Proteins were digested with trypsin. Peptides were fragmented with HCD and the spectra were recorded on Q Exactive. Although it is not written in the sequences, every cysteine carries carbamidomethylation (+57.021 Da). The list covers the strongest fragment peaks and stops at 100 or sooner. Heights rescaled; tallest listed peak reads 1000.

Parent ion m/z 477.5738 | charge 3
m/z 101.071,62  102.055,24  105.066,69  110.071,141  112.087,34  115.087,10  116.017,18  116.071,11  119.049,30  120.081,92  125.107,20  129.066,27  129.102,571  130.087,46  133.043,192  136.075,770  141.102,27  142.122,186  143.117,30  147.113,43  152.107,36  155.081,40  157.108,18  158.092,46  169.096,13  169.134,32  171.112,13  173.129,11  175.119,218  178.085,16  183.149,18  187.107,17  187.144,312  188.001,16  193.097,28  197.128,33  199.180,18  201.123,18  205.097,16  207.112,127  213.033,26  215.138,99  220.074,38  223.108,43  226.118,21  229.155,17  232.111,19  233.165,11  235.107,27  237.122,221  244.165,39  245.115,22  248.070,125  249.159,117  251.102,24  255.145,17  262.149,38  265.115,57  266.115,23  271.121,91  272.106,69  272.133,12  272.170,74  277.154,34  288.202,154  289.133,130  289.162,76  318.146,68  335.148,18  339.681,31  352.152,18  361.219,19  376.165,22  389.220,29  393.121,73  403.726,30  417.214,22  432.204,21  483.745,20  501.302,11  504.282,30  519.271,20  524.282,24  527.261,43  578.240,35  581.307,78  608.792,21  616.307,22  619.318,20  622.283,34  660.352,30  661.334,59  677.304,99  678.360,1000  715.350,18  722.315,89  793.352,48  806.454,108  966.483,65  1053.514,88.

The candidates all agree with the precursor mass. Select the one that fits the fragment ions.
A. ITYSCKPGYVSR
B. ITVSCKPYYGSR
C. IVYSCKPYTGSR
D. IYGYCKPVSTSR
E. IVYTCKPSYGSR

A, that is, ITYSCKPGYVSR.

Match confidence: high, 99%
Annotation: 175.119 is y1, 262.149 is y2, 361.219 is y3, 524.282 is y4, 581.307 is y5, 678.360 is y6, 339.681 is y6++, 806.454 is y7, 403.726 is y7++, 966.483 is y8, 483.745 is y8++, 1053.514 is y9, 527.261 is y9++, 608.792 is y10++, 215.138 is b2, 157.108 is y1-H2O, 158.092 is y1-NH3, 660.352 is y6-H2O, 661.334 is y6-NH3, 197.128 is b2-H2O, 187.144 is a2, 155.081 is internal PG, 169.096 is internal VS-H2O, 187.107 is internal VS, 220.074 is internal SC-CO, 223.108 is internal YS-CO, 248.070 is internal SC, 251.102 is internal YS, 289.133 is internal CK, 318.146 is internal PGY, 352.152 is internal TYS, 376.165 is internal SCK, 417.214 is internal PGYV, 112.087 is imm. R-NH3, 133.043 is imm. C(cam), 136.075 is imm. Y